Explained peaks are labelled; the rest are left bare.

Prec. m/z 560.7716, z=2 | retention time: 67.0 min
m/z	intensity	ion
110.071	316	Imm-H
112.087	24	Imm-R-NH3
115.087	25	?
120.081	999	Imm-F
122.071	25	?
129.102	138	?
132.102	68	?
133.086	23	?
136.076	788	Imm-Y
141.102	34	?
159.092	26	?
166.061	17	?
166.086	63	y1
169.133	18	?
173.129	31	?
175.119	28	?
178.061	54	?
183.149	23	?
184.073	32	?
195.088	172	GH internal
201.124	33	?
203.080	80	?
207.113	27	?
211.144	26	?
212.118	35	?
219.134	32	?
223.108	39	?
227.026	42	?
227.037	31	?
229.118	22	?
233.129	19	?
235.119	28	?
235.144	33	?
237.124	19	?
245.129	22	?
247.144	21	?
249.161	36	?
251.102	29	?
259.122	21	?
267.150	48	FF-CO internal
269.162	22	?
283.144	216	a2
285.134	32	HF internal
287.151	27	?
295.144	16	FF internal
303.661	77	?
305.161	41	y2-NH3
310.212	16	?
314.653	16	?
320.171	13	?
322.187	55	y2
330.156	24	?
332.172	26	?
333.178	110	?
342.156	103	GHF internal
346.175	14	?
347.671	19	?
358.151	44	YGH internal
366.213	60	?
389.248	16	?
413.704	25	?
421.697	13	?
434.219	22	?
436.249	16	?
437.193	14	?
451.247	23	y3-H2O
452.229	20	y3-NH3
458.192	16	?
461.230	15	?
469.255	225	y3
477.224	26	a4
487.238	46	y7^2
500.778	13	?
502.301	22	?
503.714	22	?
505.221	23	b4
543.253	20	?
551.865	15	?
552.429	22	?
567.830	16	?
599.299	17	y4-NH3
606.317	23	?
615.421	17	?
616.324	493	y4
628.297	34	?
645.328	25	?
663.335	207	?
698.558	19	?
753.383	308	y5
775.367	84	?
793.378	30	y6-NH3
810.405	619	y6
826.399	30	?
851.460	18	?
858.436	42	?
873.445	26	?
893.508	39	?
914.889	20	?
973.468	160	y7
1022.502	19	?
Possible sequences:
1. FYGHFFRF [0.90]
2. FFYGHFFR [0.05]
More than one sequence is compatible with the scan.
Elemental formula: C59H69N13O10
Error: -0.3 ppm
Explained intensity: 67%
Bond coverage: 7 of 7
Organism: Homo sapiens
Neutral mass: 1119.529 Da

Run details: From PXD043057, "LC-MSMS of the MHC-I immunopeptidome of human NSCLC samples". organism=Homo sapiens. Which protease was used? None; the peptides were measured undigested. MS used: orbitrap.